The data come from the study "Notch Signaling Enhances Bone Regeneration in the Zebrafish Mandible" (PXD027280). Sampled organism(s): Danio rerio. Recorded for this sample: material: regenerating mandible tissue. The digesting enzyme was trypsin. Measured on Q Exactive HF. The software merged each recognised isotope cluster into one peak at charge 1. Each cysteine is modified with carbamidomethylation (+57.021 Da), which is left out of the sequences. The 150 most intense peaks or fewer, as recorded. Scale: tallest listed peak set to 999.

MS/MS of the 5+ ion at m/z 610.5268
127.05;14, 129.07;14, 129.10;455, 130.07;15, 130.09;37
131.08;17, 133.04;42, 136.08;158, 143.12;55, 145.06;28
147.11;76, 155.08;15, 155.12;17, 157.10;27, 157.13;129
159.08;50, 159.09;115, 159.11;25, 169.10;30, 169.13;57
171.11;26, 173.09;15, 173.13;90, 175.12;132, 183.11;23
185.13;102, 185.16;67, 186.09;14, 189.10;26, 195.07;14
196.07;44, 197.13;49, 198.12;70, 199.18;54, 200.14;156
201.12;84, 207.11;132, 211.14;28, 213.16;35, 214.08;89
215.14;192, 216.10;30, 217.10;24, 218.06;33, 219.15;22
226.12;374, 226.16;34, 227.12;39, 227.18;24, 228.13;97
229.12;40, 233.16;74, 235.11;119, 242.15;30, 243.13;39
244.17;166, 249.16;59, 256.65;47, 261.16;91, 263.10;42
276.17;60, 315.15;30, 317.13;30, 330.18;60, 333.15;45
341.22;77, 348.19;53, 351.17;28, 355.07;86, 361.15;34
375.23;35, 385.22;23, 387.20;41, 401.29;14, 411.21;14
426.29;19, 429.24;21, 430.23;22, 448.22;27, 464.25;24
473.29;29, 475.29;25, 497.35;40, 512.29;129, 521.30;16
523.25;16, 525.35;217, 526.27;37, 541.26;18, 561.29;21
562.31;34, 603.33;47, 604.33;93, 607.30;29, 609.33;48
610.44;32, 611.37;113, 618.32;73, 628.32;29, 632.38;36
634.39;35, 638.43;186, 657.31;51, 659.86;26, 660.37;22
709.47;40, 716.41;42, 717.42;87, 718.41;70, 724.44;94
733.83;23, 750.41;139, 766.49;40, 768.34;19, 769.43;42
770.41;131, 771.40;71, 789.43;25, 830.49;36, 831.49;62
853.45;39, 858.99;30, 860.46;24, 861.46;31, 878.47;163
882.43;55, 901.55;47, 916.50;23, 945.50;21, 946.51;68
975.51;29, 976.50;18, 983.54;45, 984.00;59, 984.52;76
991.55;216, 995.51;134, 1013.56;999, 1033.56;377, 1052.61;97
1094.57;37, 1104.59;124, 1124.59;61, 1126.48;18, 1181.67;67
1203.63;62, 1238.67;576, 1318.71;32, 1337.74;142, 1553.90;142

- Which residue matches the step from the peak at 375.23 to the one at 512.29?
  The interval measures 137.06 and matches histidine (H), residue mass 137.06.

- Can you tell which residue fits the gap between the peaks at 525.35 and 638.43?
  A difference of 113.08 is observed; it matches leucine or isoleucine (L/I), residue mass 113.08.

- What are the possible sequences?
  RVAVVLAGCGVFDGSEIHEASAVLVHLSR
Conf.: secure, 99%
Alternative assignments: none

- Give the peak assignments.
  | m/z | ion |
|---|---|
| 525.35 | b5 |
| 638.43 | b6 |
| 175.12 | y1 |
| 512.29 | y4 |
| 1052.61 | y10 |
| 724.44 | y6 |
| 1181.67 | y11 |
| 984.00 | y18^2 |
| 256.65 | y4^2 |
| 983.54 | b10 |
| 133.04 | imm. C(cam) |
| 716.41 | y13^2 |
| 497.35 | a5 |
| 709.47 | b7 |
| 766.49 | b8 |
| 375.23 | y3 |
| 610.44 | a6 |
| 1318.71 | y12 |
| 242.15 | y6^3 |
| 659.86 | y12^2 |
| 426.29 | b4 |